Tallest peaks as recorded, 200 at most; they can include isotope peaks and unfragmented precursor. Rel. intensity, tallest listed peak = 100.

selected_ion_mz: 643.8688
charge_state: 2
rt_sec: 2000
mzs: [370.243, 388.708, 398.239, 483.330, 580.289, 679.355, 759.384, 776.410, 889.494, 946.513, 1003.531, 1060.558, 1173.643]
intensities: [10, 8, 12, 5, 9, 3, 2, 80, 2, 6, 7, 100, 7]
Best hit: IIGGGLPVGAYGGR
Confidence in the match: high, 99%
Other possibilities: nothing close
Mods: none | Precursor mass error: +6.8 ppm | Explained intensity: 94% | Backbone bonds with an ion: 8 of 13 | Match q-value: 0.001 | Measured neutral mass: 1285.723 Da
Annotated peaks:
mz,ion
580.289,y6
679.355,y7
776.410,y8
388.708,y8²⁺
889.494,y9
946.513,y10
1003.531,y11
1060.558,y12
1173.643,y13
398.239,b5
759.384,y8-NH3

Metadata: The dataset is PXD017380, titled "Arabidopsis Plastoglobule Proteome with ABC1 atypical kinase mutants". The sample is from Arabidopsis thaliana. Recorded for this sample: strain: Col-0; time: 2.5 weeks growth; medium: soil, 16 hour photoperiod. The sample was digested using trypsin. Instrument of acquisition: Q Exactive.